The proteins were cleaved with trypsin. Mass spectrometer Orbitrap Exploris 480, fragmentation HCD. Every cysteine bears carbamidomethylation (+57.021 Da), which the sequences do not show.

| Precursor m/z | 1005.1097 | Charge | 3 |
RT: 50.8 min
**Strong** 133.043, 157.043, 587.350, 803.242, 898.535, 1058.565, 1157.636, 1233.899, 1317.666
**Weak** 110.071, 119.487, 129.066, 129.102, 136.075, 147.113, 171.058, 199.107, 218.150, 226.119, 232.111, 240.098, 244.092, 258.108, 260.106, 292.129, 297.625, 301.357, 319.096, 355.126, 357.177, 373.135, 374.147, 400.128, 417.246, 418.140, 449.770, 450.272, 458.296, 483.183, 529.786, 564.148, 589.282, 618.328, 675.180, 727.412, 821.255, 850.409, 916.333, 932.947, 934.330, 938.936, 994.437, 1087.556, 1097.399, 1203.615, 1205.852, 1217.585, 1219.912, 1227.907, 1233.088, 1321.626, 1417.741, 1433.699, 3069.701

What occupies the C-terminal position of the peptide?
K, lysine.

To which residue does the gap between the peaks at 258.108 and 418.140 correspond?
Difference 160.032, in line with cysteine (C) with carbamidomethylation (residue mass 160.031).

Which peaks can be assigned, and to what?
129.102 y1-18, 133.043 Imm-C(cam), 136.075 Imm-Y, 147.113 y1, 199.107 int PT, 218.150 y2, 232.111 int VC-28, 240.098 b2-18, 244.092 int NE, 258.108 b2, 260.106 int VC, 292.129 int YQ, 355.126 int QED-18, 357.177 int NEL, 373.135 int QED, 400.128 b3-18, 417.246 y4, 418.140 b3, 449.770 y8(2+), 529.786 y9(2+), 587.350 y5, 675.180 b5-17, 803.242 b6-18, 821.255 b6, 898.535 y8, 916.333 b7-18, 934.330 b7, 1058.565 y9, 1097.399 b8, 1157.636 y10, 1317.666 y11

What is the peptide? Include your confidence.
EQCCNELYQEDQVCVCPTLK[Acetyl]QAAK 0.90

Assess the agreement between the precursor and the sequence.
Compared with the calculated m/z (1005.1101), the error amounts to -0.4 ppm.